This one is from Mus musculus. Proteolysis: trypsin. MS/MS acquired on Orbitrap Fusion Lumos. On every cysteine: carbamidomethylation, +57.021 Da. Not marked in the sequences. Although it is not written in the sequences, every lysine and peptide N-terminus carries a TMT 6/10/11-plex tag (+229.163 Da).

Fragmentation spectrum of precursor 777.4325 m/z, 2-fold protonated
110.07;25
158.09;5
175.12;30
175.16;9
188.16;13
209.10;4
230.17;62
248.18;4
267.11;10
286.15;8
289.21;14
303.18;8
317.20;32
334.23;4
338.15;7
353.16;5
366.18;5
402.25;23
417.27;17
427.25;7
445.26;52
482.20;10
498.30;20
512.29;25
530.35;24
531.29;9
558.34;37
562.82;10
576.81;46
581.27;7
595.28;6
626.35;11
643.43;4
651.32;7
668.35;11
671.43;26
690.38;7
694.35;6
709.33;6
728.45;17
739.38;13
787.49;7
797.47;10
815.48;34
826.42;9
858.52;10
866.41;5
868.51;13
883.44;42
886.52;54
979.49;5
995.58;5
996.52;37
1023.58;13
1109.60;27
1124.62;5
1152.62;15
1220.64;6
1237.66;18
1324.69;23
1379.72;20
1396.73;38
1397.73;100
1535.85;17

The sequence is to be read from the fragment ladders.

The precursor's neutral mass is 1552.850 Da, given m/z 777.4325 and charge 2+.

y ions: C-terminus first, starting mass water plus a proton (19.018):
y1 175.12: +156.10 = R
y2 303.18: +128.06 = Q
y3 402.25: +99.07 = V
y4 531.29: +129.04 = E
y5 668.35: +137.06 = H
y6 739.38: +71.03 = A
y7 826.42: +87.04 = S
y8 883.44: +57.02 = G
y9 996.52: +113.08 = L/I
y10 1109.60: +113.08 = L/I
y11 1237.66: +128.06 = Q
Interval from the last y ion to the full peptide (MH+): 316.20 = S with the terminal +229.16

Take a proton (1.007) as the start and read the b series from the N-terminus:
b1 317.20: +316.19 = S with the terminal +229.16
b2 445.26: +128.06 = Q
b3 558.34: +113.08 = L/I
b4 671.43: +113.09 = L/I
b5 728.45: +57.02 = G
b6 815.48: +87.03 = S
b7 886.52: +71.04 = A
b8 1023.58: +137.06 = H
b9 1152.62: +129.04 = E
From the end of the b ladder to the whole peptide (MH+, less water): 383.23 = an unassigned stretch

Result: SQLLGSAHEVQR, 1552.852 Da (calculated). Telling L from I takes more than these masses.

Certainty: 99%
Annotation: tag ion at 230.17, b7 at 886.52, b2 at 445.26, b9^2 at 576.81, y8 at 883.44, b3 at 558.34, y9 at 996.52, b6 at 815.48, b1 at 317.20, y1 at 175.12, y10 at 1109.60, b4 at 671.43, b8^2 at 512.29, imm H at 110.07, a3 at 530.35, y3 at 402.25, y11 at 1237.66, a2 at 417.27, b5 at 728.45, b9 at 1152.62, a1 at 289.21, b7-18 at 868.51, b8 at 1023.58, y6 at 739.38, y5 at 668.35, b10^2 at 626.35, int HE at 267.11, a7 at 858.52, b6-18 at 797.47, y7 at 826.42, y4 at 531.29, y2 at 303.18, y2-17 at 286.15, y5-17 at 651.32, a6 at 787.49, b2-18 at 427.25, int AHE at 338.15, b11^2 at 690.38, y11-17 at 1220.64, int GSAH at 353.16, y1-17 at 158.09, y8-17 at 866.41, a8 at 995.58, a9 at 1124.62, int HEV at 366.18, y9-17 at 979.49, int AH at 209.10, a4 at 643.43